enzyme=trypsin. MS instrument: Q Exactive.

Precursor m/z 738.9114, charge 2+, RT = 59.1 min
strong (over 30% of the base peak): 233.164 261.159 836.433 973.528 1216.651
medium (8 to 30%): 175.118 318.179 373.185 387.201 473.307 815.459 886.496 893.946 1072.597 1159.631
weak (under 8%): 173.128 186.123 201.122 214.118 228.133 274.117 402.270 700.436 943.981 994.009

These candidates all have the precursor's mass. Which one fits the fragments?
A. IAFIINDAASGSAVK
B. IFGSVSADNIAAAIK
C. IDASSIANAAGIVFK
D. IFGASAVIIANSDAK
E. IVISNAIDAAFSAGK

B fits best. How many b and y ions match? 0 for A, 11 for B, 0 for C, 4 for D and 0 for E.

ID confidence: high
Explained peaks: 973.528 y10 | 233.164 a2 | 1216.651 y13 | 261.159 b2 | 886.496 y9 | 387.201 b4-18 | 1072.597 y11 | 473.307 y5 | 815.459 y8 | 1159.631 y12 | 318.179 b3 | 402.270 y4 | 214.118 internal AAA | 700.436 y7 | 228.133 internal NI